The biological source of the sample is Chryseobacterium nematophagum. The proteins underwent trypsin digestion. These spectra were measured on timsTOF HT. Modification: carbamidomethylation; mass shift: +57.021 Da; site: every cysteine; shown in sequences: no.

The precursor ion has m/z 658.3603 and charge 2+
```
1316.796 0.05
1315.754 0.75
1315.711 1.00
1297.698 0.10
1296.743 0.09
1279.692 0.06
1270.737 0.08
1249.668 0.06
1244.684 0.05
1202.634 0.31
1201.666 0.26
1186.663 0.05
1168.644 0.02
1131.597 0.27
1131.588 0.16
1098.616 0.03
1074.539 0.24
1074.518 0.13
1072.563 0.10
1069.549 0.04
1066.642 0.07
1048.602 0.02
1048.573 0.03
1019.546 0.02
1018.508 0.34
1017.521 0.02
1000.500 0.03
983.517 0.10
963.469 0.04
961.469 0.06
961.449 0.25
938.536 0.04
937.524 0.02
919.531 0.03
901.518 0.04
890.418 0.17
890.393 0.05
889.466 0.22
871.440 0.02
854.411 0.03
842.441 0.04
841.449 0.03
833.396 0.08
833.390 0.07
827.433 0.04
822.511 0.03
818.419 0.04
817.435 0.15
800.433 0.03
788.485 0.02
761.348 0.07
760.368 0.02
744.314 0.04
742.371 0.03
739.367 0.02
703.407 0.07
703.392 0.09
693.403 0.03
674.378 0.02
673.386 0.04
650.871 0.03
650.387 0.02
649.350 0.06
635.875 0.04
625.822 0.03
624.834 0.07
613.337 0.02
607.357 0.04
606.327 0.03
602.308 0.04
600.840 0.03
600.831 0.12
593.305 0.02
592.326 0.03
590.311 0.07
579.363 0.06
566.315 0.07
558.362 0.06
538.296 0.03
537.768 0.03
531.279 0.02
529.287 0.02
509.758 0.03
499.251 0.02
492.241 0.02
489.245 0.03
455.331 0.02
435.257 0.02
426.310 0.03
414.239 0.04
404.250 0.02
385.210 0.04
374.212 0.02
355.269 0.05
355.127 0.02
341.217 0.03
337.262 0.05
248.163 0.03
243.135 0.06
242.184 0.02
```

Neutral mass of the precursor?
Computed: 1314.706 Da. Method: (m/z − 1.00728) × 2.

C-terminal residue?
Arginine, symbol R.

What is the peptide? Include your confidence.
IKLAGACLDAQR (high, 99%)

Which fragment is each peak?
242.184: b2 | 337.262: b3-H2O | 355.269: b3 | 374.212: y3 | 414.239: b8²⁺ | 426.310: b4 | 489.245: y4 | 537.768: y10²⁺ | 593.305: y11-NH3²⁺ | 649.350: prec-H2O²⁺ | 833.396: y7 | 890.418: y8 | 961.449: y9 | 1074.539: y10 | 1202.634: y11 | 1315.711: prec
Probably mixed in: IKGDNIDNILAK (2+, m/z 657.38): 558.362: y5 | 673.386: y6 | 983.517: b9 | 1072.563: y10